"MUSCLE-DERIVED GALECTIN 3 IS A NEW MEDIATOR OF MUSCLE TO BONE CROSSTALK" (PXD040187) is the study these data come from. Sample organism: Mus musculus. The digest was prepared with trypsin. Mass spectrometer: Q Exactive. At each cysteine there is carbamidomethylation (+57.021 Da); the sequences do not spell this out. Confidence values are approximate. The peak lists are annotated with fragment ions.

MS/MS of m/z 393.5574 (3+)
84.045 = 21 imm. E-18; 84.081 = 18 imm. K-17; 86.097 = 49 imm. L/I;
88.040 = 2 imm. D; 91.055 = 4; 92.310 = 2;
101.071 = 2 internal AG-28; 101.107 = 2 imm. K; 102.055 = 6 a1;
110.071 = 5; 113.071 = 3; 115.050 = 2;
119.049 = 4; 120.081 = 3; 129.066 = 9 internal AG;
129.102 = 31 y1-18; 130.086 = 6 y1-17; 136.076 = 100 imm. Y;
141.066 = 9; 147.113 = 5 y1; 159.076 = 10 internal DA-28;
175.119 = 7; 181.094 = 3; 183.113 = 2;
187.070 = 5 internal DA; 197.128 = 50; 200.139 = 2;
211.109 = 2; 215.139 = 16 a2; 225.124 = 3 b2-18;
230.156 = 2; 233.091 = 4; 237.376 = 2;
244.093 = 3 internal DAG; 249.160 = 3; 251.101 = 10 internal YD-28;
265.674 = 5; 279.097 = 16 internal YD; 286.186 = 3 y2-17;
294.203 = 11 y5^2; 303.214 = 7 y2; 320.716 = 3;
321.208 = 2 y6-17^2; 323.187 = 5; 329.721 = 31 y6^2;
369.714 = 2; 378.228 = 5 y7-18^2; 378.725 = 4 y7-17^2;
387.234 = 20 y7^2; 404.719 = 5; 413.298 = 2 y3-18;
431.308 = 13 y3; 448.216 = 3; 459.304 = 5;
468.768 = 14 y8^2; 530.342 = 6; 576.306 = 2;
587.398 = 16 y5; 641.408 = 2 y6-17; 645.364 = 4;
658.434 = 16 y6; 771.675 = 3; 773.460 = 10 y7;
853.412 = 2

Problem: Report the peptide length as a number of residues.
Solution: The peptide is 10 residues long.

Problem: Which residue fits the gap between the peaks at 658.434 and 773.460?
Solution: Taking the difference yields 115.026, in agreement with aspartate (D), residue mass 115.027.

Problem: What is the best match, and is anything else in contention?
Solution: ELYDAGVKRK 0.99

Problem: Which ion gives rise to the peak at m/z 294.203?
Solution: The annotation at m/z 294.203 is y5^2, which stands for the last 5 residues (GVKRK), charge 2+.

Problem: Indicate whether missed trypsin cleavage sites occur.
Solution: Yes; the enzyme missed 2, after K8 and R9.

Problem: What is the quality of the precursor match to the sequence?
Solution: m/z (calc) = 393.5558; error = +4.1 ppm.

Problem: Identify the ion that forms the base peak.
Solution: At m/z 136.076: imm. Y, corresponding to the immonium ion of tyrosine.